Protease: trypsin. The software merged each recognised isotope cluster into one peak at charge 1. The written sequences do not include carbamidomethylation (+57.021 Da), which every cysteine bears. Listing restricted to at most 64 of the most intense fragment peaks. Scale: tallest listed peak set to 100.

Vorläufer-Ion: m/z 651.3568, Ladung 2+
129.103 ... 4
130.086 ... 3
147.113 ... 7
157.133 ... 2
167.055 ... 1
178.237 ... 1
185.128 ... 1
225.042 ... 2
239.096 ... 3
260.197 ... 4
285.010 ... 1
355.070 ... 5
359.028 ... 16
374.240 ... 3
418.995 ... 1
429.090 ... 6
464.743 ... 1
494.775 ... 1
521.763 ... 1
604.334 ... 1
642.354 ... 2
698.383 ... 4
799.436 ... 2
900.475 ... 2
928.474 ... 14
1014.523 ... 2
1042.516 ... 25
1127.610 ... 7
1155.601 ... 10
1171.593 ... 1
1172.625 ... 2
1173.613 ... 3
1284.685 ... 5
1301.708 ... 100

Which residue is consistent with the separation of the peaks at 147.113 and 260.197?
The gap amounts to 113.084; the matching residue is leucine or isoleucine (L/I) at residue mass 113.084.

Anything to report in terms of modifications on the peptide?
No modification to report.

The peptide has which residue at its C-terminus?
K, that is, lysine.

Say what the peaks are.
129.103  y1-H2O
130.086  y1-NH3
147.113  y1
157.133  a2
185.128  b2
260.197  y2
374.240  y3
464.743  b8^2
494.775  y8^2
521.763  b9^2
604.334  y5
642.354  p-H2O^2
698.383  b6
799.436  b7
900.475  a8
928.474  b8
1014.523  a9
1042.516  b9
1127.610  a10
1155.601  b10
1171.593  y10-NH3
1301.708  p

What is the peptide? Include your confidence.
  LAERVETENLK, probability 99%

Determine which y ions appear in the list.
y1, y2, y3, y5 and y8.

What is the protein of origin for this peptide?
ribose-5-phosphate isomerase (LOC113508342, A0A7E5X385, Trichoplusia ni), residues 69 to 79.